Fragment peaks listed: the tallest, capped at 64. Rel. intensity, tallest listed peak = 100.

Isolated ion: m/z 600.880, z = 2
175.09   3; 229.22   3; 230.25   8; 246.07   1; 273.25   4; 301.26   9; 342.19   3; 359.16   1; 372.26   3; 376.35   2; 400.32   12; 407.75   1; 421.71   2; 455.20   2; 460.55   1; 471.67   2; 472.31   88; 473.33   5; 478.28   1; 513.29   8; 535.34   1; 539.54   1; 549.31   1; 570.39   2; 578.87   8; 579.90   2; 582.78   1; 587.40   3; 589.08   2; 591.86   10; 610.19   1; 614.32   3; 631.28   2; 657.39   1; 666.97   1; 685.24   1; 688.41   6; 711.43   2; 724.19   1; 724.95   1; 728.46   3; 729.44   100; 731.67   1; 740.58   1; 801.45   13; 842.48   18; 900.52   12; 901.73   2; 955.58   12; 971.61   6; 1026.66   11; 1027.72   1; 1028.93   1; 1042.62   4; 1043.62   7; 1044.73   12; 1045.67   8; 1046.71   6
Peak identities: 175.09 [y1 +R], 472.31 [y4 +ILA], 587.40 [y5 +D], 688.41 [y6 +T], 801.45 [y7 +L], 900.52 [y8 +V], 301.26 [b1 +(tmt)-A], 400.32 [b2 +V], 513.29 [b3 +L], 614.32 [b4 +T], 729.44 [b5 +D], 842.48 [b6 +I], 955.58 [b7 +L], 1026.66 [b8 +A], 229.22 [y2-NH3], 342.19 [y3-NH3], 570.39 [y5-NH3], 711.43 [b5-H2O], 273.25 [a1], 372.26 [a2], 591.86 [parent-H2O^2], 473.33 [y4 13C], 1027.72 [b8 13C]
Suggested sequence: (tmt)-AVLTDILAR
Confidence in the match: near certain, 99%
Modified residues: a TMT 6/10/11-plex tag on the N-terminus
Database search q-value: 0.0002
Protein: EIF5-mimic protein (PAPYR_8504, A0ABQ8UFZ7)
Location: 34-42
Protein's organism: Paratrimastix pyriformis
Observed mass: 1199.745 Da
Residues the ladder does not order: none

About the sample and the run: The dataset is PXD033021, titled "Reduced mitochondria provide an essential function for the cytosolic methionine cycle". The sample originates from Paratrimastix pyriformis. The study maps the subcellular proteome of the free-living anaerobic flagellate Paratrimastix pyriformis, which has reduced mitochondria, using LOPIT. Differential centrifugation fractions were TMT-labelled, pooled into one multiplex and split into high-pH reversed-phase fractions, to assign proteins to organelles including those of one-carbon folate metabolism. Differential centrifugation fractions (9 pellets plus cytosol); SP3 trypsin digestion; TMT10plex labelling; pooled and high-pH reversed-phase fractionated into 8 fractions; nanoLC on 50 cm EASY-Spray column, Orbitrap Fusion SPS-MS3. Sample conditions: material: cells; tmt channels: differential centrifugation subcellular fractions (LOPIT). The digesting enzyme was trypsin. Spectra were acquired by CID fragmentation; the instrument was Orbitrap Fusion. Fragments were measured at unit resolution, so match them within 0.5 m/z.